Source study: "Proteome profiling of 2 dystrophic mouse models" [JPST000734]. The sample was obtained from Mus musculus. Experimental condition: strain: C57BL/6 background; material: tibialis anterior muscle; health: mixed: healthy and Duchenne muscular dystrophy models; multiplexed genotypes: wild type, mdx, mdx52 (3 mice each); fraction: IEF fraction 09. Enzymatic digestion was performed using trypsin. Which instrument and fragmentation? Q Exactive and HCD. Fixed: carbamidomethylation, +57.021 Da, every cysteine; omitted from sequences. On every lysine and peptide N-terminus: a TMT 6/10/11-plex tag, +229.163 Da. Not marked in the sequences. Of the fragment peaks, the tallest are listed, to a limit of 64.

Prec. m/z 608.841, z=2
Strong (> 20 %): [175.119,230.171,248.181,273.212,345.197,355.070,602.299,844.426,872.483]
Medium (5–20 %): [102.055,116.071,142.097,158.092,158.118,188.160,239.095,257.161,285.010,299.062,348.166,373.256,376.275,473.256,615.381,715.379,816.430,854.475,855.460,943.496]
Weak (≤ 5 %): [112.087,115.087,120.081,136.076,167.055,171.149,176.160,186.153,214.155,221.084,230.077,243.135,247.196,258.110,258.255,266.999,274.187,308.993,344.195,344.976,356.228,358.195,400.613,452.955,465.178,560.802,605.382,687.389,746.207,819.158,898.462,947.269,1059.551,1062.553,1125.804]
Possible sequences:
- N(deam)QELEVVR	99%
Modified residues: deamidation on N1; Theoretical neutral mass: 1215.6662 Da; Bond coverage: 7 of 7; Protein match: Dynactin subunit 1 (Dctn1, O08788); Residues: 399-406; Measured neutral mass: 1215.667 Da; Stretches of unproven order: none
Fragment ions: E immonium (102.055); R-NH3 immonium (112.087); y1-NH3+ (158.092); y1+ (175.119); tag ion (230.171); internal-EL (243.135); y2-NH3+ (257.161); internal-QE (258.110); y2+ (274.187); b1+ (345.197); y3-NH3+ (356.228); y3+ (373.256); b2+ (473.256); b3+ (602.299); y5+ (615.381); a4+ (687.389); b4+ (715.379); a5+ (816.430); b5+ (844.426); y7-H2O+ (854.475); y7-NH3+ (855.460); y7+ (872.483); b6+ (943.496)